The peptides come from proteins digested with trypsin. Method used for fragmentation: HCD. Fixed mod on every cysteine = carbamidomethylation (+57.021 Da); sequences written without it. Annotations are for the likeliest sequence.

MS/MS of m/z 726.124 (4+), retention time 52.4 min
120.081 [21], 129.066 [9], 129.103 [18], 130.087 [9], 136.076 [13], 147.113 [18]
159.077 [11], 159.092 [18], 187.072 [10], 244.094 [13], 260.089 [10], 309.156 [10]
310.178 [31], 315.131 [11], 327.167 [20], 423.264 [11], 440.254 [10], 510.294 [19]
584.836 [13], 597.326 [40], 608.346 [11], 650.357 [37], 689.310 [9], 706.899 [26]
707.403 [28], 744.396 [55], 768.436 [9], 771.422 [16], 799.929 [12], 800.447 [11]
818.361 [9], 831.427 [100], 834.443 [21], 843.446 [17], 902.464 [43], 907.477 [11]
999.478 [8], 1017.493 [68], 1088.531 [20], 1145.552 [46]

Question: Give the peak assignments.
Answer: 147.113 y1+ +K; 310.178 y2+ +Y; 423.264 y3+ +L; 510.294 y4+ +S; 597.326 y5+ +S; 744.396 y6+ +F; 831.427 y7+ +S; 902.464 y8+ +A; 1017.493 y9+ +D; 1088.531 y10+ +A; 1145.552 y11+ +G; 584.836 b11++; 650.357 b12++ +M; 706.899 b13++ +L; 771.422 b14++ +E; 799.929 b15++ +G; 843.446 b16++ +S; 907.477 b18++ +AG; 129.103 y1-H2O+; 130.087 y1-NH3+; 999.478 y9-H2O+; 834.443 b16-H2O++; 129.066 int. AG; 159.077 int. SA; 187.072 int. EG; 244.094 int. GAD; 315.131 int. AGAD; 120.081 imm F; 136.076 imm Y; 159.092 imm W; 707.403 b13++ M+1

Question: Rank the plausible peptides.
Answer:
1) KVSGVLRGNWAMLEGSAGADASFSSLYK - 0.99

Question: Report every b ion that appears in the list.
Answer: b11, b12, b13, b14, b15, b16 and b18.

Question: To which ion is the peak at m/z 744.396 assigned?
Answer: What appears at m/z 744.396 is y6+, namely the last 6 residues (FSSLYK), charge 1+.